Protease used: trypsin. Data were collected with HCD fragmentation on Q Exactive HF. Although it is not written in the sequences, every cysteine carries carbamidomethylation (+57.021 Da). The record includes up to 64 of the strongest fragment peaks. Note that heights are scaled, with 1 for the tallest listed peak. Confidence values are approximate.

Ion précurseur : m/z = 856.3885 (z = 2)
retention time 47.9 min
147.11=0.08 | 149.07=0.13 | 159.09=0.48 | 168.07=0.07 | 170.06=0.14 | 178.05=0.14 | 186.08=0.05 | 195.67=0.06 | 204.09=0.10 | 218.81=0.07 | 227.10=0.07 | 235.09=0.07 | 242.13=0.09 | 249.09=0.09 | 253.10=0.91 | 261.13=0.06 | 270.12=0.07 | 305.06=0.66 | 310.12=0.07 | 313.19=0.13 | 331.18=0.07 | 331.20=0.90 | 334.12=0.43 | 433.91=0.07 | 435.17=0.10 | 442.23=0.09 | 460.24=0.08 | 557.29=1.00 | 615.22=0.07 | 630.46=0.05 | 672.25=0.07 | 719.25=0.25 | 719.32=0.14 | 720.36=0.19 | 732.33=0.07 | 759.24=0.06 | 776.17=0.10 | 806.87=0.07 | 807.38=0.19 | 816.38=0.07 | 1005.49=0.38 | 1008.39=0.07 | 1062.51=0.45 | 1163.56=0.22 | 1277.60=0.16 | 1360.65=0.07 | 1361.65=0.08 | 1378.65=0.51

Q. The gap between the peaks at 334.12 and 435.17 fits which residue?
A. Gap: 101.05 | Match: threonine (T) | Residue mass: 101.05

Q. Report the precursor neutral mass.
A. It comes to 1710.762 Da, via (m/z − 1.00728) × 2.

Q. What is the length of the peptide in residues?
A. It has 15 residues.

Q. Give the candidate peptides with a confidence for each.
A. WM[Oxidation]TNTGPTSYPEPSK (almost certain)

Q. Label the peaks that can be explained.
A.
* 557.29 = y5
* 331.20 = y3
* 1378.65 = y13
* 159.09 = imm(W)
* 1062.51 = y10
* 334.12 = b2
* 1005.49 = y9
* 1163.56 = y11
* 720.36 = y6
* 1277.60 = y12
* 313.19 = y3-H2O
* 435.17 = b3
* 442.23 = y4-H2O
* 249.09 = internal M[Oxidation]T
* 460.24 = y4
* 147.11 = y1
* 1361.65 = y13-H2O isotope
* 270.12 = b2-CH4SO
* 1360.65 = y13-H2O
* 227.10 = internal PE
* 261.13 = internal YP